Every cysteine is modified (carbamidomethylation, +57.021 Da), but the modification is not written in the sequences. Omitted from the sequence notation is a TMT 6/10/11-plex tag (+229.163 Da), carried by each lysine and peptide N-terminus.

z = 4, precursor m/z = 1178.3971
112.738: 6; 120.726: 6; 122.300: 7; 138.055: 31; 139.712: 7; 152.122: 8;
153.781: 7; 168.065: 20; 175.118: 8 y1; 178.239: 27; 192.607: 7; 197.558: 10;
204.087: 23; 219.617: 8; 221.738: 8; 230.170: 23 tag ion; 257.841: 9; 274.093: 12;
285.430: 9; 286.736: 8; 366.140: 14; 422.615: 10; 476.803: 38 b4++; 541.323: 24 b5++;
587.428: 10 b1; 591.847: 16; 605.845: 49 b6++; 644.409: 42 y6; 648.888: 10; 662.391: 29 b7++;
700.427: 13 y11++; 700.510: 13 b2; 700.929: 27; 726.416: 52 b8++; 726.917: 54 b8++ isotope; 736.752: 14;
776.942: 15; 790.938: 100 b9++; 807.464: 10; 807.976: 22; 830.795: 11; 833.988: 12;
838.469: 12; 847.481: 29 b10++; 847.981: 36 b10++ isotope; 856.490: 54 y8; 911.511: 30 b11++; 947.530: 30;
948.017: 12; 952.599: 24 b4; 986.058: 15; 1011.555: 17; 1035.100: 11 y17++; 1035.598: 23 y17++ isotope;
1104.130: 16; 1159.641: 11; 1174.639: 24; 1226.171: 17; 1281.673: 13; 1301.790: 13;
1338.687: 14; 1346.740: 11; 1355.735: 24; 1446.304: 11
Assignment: KLHDEEIQELQAQIQDQHVQIDVDVSKPDLTAALR (90%)
Molecular formula: C197[13C]12H344N53[15N]3O66; Calculated mass: 4709.5597 Da; Explained intensity: 52%; Bond coverage: 15 of 34; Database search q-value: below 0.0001; Source protein: Vimentin (VIM, A0ABI7YXG4); Species: Felis catus

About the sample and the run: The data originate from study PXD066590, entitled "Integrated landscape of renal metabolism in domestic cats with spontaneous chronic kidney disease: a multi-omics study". Organism(s): Felis catus. Recorded for this sample: material: kidney medulla. Peptides were produced with trypsin as the protease. The mass spectrometer was Orbitrap Fusion Lumos.